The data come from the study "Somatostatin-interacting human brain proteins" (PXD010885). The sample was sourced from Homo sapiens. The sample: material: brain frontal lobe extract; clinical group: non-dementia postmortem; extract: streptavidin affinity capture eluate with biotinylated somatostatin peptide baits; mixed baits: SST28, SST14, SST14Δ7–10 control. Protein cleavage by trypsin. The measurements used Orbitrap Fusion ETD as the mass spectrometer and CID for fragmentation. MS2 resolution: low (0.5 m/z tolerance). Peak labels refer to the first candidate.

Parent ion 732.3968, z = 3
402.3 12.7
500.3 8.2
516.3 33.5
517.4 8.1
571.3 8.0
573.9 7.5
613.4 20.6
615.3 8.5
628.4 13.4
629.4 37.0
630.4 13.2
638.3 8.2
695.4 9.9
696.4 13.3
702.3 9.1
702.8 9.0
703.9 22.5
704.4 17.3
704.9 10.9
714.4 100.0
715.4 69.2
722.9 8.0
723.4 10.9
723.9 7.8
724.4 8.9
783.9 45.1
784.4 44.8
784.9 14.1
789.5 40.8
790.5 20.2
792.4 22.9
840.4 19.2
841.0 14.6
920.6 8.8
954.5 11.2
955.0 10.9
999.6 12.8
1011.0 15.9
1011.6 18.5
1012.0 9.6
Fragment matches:
402.3 y3 +NLR
516.3 y4 +N
629.4 y5 +I
792.4 y6 +Y
920.6 y7 +Q
703.9 y11^2
789.5 b4
999.6 b6 +PL
573.9 b7^2 +F
638.3 b8^2 +E
702.3 b9^2 +Q
783.9 b10^2 +Y
840.4 b11^2 +I
954.5 b13^2 +NN
1011.0 b14^2 +L
517.4 y4+i
630.4 y5+i
790.5 b4+i
Proposed peptides:
1. [iTRAQ8plex]-QNLEPLFEQYINNLR	firm, 99%
Elemental formula: C92[13C]7H155N26[15N]O29; Share of listed intensity explained: 44%; Neutral mass: 2194.169 Da; Order taken from the database: Q1-E4, P5-L6